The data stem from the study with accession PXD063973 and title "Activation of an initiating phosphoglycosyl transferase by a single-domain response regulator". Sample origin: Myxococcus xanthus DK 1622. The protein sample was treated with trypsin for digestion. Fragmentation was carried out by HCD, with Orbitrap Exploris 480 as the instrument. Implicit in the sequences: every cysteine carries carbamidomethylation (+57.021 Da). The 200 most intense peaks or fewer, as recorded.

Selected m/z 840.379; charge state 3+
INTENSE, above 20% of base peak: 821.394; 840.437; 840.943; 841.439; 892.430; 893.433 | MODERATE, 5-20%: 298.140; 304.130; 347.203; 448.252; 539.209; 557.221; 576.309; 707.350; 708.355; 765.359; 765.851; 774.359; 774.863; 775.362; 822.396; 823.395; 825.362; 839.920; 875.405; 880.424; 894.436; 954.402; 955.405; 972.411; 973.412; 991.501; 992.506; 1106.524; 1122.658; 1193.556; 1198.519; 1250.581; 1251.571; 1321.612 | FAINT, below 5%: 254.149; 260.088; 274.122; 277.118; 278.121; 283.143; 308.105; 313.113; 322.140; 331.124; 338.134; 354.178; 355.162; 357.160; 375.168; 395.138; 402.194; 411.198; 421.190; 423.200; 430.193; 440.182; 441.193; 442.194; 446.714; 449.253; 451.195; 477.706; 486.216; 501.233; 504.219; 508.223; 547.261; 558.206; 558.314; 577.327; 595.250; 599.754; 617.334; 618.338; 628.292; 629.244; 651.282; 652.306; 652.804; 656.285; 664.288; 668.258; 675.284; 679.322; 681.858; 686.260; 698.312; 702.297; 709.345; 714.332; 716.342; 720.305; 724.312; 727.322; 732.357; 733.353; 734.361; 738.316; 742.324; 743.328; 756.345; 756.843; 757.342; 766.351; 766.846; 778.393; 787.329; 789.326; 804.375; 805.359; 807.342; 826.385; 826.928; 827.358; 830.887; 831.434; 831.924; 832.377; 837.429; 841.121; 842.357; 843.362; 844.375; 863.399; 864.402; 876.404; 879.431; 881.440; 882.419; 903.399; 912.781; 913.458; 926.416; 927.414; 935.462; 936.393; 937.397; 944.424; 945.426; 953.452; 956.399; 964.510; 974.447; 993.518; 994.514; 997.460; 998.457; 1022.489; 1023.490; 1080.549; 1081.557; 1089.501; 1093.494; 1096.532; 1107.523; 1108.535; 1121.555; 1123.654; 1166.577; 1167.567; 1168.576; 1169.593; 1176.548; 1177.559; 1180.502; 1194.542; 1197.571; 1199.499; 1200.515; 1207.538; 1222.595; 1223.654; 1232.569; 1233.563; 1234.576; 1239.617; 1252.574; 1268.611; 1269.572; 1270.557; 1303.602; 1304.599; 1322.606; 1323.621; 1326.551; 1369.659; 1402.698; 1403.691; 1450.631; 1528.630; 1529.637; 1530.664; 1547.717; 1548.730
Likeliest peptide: FSSFCLTEPEAGSDVANMQTTAR
Probability correct: 0.99
Modifications: only the fixed ones | Chemical formula: C105H163N29O39S2 | Bonds covered: 16 of 22 | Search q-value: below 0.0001 | Measured neutral mass: 2518.115 Da | Residues whose order the peaks leave open: F1-S3, F4-C5, P9-E10, T21-R23
Fragment annotation: 260.088 [int(GSD)]; 274.122 [int(CL)]; 298.140 [int(PEA)]; 304.130 [b3-H2O]; 308.105 [int(FC)]; 322.140 [b3]; 331.124 [int(AGSD)]; 347.203 [y3]; 354.178 [y6^2]; 355.162 [int(PEAG)]; 357.160 [int(CLT-H2O)]; 375.168 [int(CLT)]; 395.138 [int(SFC)]; 402.194 [y7-H2O^2]; 411.198 [y7^2]; 421.190 [int(FCL)]; 442.194 [int(PEAGS)]; 446.714 [y8^2]; 448.252 [y4]; 449.253 [y4 M+1]; 451.195 [b4-H2O]; 508.223 [int(SFCL)]; 557.221 [int(PEAGSD)]; 576.309 [y5]; 629.244 [b5]; 652.306 [y13-H2O^2]; 652.804 [y13-H2O^2 M+1]; 707.350 [y6]; 708.355 [y6 M+1]; 714.332 [a6]; 724.312 [b6-H2O]; 742.324 [b6]; 743.328 [b6 M+1]; 765.359 [y15-H2O^2]; 765.851 [y15-NH3^2]; 766.351 [y15-NH3^2 M+1]; 766.846 [y15-NH3^2 M+2]; 774.359 [y15^2]; 774.863 [y15^2 M+1]; 775.362 [y15^2 M+2]; 804.375 [y7-NH3]; 821.394 [y7]; 822.396 [y7 M+1]; 823.395 [y7 M+2]; 825.362 [b7-H2O]; 843.362 [b7]; 875.405 [y8-NH3]; 876.404 [y8-NH3 M+1]; 892.430 [y8]; 893.433 [y8 M+1]; 894.436 [y8 M+2]; 944.424 [a8]; 945.426 [a8 M+1]; 954.402 [b8-H2O]; 955.405 [b8-H2O M+1]; 972.411 [b8]; 973.412 [b8 M+1]; 991.501 [y9]; 992.506 [y9 M+1]; 993.518 [y9 M+2]; 994.514 [y9 M+3]; 1089.501 [y10-NH3]; 1106.524 [y10]; 1107.523 [y10 M+1]; 1108.535 [y10 M+2]; 1180.502 [b10-H2O]; 1193.556 [y11]; 1198.519 [b10]; 1232.569 [y12-H2O]; 1233.563 [y12-NH3]; 1234.576 [y12-NH3 M+1]; 1250.581 [y12]; 1303.602 [y13-H2O]; 1304.599 [y13-NH3]; 1321.612 [y13]; 1322.606 [y13 M+1]; 1528.630 [b14]; 1529.637 [b14 M+1]; 1547.717 [y15]; 1548.730 [y15 M+1]
Probably mixed in: FEYASSLFDGGTVQR, charge 2, m/z 838.90; its peaks: 277.118 [b2]; 440.182 [b3]; 617.334 [y6]; 879.431 [y8]; 1166.577 [y11]